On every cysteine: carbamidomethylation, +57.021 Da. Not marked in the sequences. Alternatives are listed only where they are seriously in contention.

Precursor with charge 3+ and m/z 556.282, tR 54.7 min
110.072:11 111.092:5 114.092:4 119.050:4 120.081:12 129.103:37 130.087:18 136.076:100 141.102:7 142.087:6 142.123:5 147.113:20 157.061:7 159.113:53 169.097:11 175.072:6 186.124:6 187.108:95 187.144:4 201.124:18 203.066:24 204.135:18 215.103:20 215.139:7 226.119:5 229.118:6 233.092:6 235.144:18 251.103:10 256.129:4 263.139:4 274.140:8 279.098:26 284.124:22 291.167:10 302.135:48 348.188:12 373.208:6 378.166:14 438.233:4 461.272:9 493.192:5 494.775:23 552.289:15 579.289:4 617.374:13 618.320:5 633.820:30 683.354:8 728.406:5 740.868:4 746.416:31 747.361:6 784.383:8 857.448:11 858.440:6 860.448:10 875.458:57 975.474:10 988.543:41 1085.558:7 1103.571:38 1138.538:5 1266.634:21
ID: VSDVYDIEERLGSGK [99%]
Modifications: none
Formula: C71H115N19O27
Calculated monoisotopic mass: 1665.8210 Da
Bond coverage: 14 of 14
Protein match: Myosin light chain kinase, smooth muscle (Mylk, Q6PDN3)
Protein positions: 1482-1496
Ion assignments: y(1) 147.113; y(2) 204.135; y(3) 291.167; y(4) 348.188; y(5) 461.272; y(6) 617.374; y(7) 746.416; y(8) 875.458; y(8)^2 438.233; y(9) 988.543; y(9)^2 494.775; y(10) 1103.571; y(10)^2 552.289; y(11) 1266.634; y(11)^2 633.820; y(12)^2 683.354; y(13)^2 740.868; y(14)^2 784.383; b(2) 187.108; b(3) 302.135; y(1)-18 129.103; y(1)-17 130.087; y(2)-18 186.124; y(7)-18 728.406; y(8)-18 857.448; y(8)-17 858.440; y(10)-18 1085.558; b(2)-18 169.097; b(3)-18 284.124; a(2) 159.113; a(3) 274.140; int. SD-28 175.072; int. DI-28 201.124; int. SD 203.066; int. DV 215.103; int. DI 229.118; int. VY-28 235.144; int. YD-28 251.103; int. VY 263.139; int. YD 279.098; int. DVY 378.166; int. DVYD 493.192; immonium Y 136.076

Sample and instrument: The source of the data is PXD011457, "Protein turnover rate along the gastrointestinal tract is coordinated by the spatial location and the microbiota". Source organism: Mus musculus. Experimental condition: fraction: SAX fraction pH 3. The digest was prepared with trypsin. Spectra were acquired by HCD fragmentation.